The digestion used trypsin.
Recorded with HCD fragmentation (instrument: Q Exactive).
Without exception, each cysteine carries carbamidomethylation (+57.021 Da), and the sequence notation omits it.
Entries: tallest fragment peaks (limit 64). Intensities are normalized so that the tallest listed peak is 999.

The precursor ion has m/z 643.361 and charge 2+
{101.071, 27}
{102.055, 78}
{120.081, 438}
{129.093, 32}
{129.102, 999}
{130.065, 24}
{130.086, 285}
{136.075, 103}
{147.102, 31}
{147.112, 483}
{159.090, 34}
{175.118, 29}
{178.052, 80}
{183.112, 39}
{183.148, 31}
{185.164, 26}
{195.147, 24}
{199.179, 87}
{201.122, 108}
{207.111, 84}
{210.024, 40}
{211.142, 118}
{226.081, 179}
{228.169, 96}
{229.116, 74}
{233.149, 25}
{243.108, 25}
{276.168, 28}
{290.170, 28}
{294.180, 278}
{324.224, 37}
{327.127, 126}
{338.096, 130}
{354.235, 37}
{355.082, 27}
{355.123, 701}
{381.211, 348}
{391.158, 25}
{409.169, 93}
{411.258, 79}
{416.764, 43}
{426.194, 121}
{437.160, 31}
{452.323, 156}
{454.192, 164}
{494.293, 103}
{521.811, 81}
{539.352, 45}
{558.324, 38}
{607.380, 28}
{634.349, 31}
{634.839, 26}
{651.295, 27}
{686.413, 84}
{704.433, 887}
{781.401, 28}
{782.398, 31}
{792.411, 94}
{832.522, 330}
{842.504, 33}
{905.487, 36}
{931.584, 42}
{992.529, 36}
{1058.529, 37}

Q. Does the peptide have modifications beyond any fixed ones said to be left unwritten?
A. Yes. The peptide carries the following: cyclisation to pyroglutamate on the N-terminus.

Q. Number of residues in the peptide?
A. It contains 11 residues.

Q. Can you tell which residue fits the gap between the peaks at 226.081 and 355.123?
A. Measured gap 129.042 versus residue mass 129.043: a match to glutamate (E).

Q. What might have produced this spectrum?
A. [-17.0265]-QNEVKPLISFK (99%)

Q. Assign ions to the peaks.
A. 129.102 = y(1)-H2O, 704.433 = y(6), 355.123 = b(3), 147.112 = y(1), 120.081 = imm F, 381.211 = y(3), 832.522 = y(7), 130.086 = y(1)-NH3, 294.180 = y(2), 226.081 = b(2), 454.192 = b(4), 452.323 = KPLI internal, 338.096 = b(3)-NH3, 327.127 = a(3), 426.194 = a(4), 211.142 = PL internal, 201.122 = IS internal, 494.293 = y(4), 228.169 = VK internal, 792.411 = b(7), 686.413 = y(6)-H2O, 521.811 = y(9)-H2O²⁺, 411.258 = PLIS internal, 102.055 = imm E, 229.116 = EV internal, 416.764 = y(7)²⁺, 931.584 = y(8), 183.112 = IS-H2O internal, 558.324 = PLISF internal, 324.224 = PLI internal, 992.529 = b(9), 183.148 = PL-CO internal, 437.160 = b(4)-NH3, 634.349 = prec-H2O²⁺, 607.380 = y(5), 276.168 = y(2)-H2O, 101.071 = imm Q, 634.839 = prec-NH3²⁺

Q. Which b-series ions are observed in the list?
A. b2, b3, b4, b7 and b9.

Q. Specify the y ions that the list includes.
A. y1, y2, y3, y4, y5, y6, y7 and y8.

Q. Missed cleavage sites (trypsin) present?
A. None present.